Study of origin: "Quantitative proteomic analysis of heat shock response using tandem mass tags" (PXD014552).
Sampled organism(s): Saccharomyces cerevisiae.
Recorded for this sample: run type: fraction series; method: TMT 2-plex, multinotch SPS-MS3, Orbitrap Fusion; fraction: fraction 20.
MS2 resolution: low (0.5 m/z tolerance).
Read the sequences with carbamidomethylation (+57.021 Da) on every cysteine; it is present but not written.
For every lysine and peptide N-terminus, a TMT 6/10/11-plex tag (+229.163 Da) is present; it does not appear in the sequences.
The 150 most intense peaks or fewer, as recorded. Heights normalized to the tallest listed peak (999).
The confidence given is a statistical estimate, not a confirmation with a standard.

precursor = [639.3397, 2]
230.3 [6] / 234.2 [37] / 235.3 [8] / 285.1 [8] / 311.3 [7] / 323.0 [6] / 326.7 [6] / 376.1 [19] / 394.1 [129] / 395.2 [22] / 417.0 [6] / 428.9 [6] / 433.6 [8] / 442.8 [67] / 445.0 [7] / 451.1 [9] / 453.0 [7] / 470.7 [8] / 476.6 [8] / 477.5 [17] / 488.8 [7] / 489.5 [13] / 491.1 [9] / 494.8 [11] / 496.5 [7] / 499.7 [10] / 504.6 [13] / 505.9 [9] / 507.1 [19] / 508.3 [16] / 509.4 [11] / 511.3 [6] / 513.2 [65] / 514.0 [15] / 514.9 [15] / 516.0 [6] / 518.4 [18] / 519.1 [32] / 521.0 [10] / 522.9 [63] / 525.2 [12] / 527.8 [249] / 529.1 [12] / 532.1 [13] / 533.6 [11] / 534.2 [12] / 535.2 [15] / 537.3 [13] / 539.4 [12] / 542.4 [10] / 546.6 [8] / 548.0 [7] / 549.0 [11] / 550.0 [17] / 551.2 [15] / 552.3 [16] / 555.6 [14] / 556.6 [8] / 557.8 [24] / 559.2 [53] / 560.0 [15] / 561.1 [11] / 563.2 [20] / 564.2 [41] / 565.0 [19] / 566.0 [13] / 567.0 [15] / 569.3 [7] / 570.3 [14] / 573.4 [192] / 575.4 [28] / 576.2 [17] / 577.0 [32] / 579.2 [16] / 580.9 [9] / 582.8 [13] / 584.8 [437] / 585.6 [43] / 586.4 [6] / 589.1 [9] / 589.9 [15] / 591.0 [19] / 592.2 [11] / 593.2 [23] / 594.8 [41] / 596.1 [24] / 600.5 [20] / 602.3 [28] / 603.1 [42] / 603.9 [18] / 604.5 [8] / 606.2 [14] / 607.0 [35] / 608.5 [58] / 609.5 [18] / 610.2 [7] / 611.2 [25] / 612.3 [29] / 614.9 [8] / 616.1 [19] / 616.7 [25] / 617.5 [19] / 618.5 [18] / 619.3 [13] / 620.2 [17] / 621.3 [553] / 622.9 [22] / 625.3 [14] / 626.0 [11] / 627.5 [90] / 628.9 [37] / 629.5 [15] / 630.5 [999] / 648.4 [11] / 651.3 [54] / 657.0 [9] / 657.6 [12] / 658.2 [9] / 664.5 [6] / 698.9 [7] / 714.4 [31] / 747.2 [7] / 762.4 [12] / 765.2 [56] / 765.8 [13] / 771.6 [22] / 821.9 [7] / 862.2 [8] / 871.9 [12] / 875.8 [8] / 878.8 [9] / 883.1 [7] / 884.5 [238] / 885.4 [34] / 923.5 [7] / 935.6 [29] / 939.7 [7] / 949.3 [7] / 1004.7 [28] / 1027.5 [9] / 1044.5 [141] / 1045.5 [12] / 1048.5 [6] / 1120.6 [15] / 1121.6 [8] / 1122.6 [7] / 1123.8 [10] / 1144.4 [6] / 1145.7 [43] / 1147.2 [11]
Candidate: LGINSGLCTN
Certainty: confident
Other possibilities: none in contention
PTMs: only the fixed ones | Mass error: +0.0 ppm | Bonds covered: 7 of 9 | Precursor neutral mass: 1276.665 Da | Residues whose order the peaks leave open: L1-I3
Fragment ions:
630.5  parent-H2O^2
884.5  b7
1044.5  b8
394.1  y3
627.5  b4
513.2  b3
765.2  y7
651.3  y6
1145.7  b9
564.2  y5
234.2  y2
885.4  b7 iso1
714.4  b5
771.6  b6
395.2  y3 iso1
565.0  y5 iso1
514.0  b3 iso1
1045.5  b8 iso1